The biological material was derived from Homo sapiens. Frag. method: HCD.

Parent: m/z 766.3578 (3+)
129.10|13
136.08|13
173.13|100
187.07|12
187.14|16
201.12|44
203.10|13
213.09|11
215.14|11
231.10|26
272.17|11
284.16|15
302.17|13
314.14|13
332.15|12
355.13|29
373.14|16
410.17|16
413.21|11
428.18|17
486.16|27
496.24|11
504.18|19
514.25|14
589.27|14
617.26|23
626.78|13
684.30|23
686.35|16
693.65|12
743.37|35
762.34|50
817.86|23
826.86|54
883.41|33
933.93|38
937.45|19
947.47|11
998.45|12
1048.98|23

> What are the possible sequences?
SLTETIEGVDAEDGHGPGEQQK
How sure: 99%

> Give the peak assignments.
686.35 y6; 743.37 y7; 937.45 y9; 626.78 y12++; 684.30 y13++; 762.34 y15++; 826.86 y16++; 933.93 y18++; 998.45 y19++; 1048.98 y20++; 201.12 b2; 302.17 b3; 883.41 b18++; 129.10 y1-H2O; 817.86 y16-H2O++; 284.16 b3-H2O; 413.21 b4-H2O; 514.25 b5-H2O; 173.13 a2; 187.07 int EG; 187.14 int LT-CO; 203.10 int TE-CO; 213.09 int TE-H2O; 215.14 int LT; 231.10 int TE; 314.14 int TET-H2O; 332.15 int TET; 373.14 int AEDG